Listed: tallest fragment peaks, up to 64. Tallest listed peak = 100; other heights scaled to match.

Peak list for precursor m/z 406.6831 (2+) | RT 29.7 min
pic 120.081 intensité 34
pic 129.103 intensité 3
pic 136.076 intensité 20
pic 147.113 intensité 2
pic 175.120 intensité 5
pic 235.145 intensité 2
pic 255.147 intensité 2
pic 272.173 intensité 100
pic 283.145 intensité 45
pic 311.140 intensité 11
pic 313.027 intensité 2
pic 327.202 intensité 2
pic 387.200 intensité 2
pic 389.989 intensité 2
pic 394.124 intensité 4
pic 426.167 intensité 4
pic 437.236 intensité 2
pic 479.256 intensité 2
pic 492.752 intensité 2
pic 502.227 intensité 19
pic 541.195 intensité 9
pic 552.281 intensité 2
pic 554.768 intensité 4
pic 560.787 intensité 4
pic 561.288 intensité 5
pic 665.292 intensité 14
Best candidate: FYDDPR
Confidence: 98%
Modified residues: none
Molecular formula: C37H49N9O12
Theoretical neutral mass: 811.3501 Da
Precursor error: +1.9 ppm
Protein match: NADH dehydrogenase [ubiquinone] 1 alpha subcomplex subunit 10, mitochondrial (NDUFA10, O95299)
Position in protein: 117-122
Protein's organism: Homo sapiens
Observed mass: 811.352 Da
Assignments:
120.08,Imm-F
136.08,Imm-Y
175.12,y1
255.15,y2-NH3
272.17,y2
283.15,a2
311.14,b2
387.20,y3
394.12,internal YDD
426.17,b3
502.23,y4
541.20,b4
665.29,y5

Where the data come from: Species sampled: Homo sapiens. Peptides were generated by digestion with trypsin. Spectra were acquired by HCD fragmentation.